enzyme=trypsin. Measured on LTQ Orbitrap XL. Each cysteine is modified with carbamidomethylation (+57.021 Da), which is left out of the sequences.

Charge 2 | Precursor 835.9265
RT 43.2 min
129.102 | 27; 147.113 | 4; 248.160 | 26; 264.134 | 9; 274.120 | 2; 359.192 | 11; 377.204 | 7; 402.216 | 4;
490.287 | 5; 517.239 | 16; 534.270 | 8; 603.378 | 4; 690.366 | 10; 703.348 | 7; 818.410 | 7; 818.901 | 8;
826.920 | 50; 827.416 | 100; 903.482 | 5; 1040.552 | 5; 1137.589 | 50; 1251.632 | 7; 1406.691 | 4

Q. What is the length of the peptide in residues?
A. The peptide has 14 residues.

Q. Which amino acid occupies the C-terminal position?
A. Lysine, written K.

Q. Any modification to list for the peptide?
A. None.

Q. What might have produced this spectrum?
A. QYKNPHNGEIIETK 0.98

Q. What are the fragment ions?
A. 129.102 (y1-H2O); 147.113 (y1); 248.160 (y2); 264.134 (a2); 274.120 (b2-H2O); 359.192 (y3-H2O); 377.204 (y3); 402.216 (b3-H2O); 490.287 (y4); 517.239 (b4-NH3); 534.270 (b4); 603.378 (y5); 690.366 (y12^2+); 703.348 (b12-H2O^2+); 826.920 (precursor-H2O^2+); 827.416 (precursor-NH3^2+); 903.482 (y8); 1040.552 (y9); 1137.589 (y10); 1251.632 (y11); 1406.691 (b12-NH3)